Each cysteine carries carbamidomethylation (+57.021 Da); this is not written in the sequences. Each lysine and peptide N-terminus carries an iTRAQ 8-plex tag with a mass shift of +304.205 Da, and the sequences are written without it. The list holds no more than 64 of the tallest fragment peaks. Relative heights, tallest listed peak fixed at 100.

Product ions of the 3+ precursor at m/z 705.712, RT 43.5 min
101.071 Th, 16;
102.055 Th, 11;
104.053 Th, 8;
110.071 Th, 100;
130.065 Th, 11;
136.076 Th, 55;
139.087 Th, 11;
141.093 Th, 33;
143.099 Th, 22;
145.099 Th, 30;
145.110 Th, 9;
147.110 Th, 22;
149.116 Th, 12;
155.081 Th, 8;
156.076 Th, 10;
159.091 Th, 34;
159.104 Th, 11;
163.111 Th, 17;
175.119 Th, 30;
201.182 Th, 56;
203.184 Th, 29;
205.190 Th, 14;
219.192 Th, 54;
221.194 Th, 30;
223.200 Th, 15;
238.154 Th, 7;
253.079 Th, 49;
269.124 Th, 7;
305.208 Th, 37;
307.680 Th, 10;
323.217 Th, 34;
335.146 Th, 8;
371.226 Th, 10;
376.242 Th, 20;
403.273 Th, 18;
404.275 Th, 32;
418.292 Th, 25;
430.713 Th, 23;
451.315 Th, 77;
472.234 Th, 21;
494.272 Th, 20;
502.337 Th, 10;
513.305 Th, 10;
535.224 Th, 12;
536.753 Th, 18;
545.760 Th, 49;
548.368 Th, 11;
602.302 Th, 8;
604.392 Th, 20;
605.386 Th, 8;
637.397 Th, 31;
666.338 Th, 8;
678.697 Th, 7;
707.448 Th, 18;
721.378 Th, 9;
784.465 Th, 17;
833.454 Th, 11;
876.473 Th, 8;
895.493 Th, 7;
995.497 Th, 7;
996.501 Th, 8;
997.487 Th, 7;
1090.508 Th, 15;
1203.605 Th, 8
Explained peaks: y1 (451.315), y2 (637.397), y3 (784.465), b2 (513.305), b3²⁺ (307.680), b5²⁺ (430.713), b7 (1090.508), b7²⁺ (545.760), b8 (1203.605), b8²⁺ (602.302), b9²⁺ (666.338), y4-NH3 (895.493), b6-H2O²⁺ (472.234), b7-H2O²⁺ (536.753), immonium Q (101.071), immonium E (102.055), immonium M (104.053), immonium H (110.071), immonium W (159.091)
Peptide matches:
- AHTMDTEIQFWK, almost certain
PTMs: only the fixed ones; Elemental formula: C82[13C]14H147N23[15N]2O26S; Backbone bonds with an ion: 8 of 11; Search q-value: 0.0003; Precursor neutral mass: 2114.114 Da

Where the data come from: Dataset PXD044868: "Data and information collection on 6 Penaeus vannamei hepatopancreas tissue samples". The sample originates from Penaeus vannamei. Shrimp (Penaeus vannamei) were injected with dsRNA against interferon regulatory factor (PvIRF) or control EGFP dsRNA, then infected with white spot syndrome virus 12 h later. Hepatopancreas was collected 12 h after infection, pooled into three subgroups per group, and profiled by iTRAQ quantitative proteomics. Conditions of this sample: material: hepatopancreas; treatment: white spot syndrome virus infection; time: 12 h post infection. The protein sample was treated with trypsin for digestion. Run on Q Exactive HF.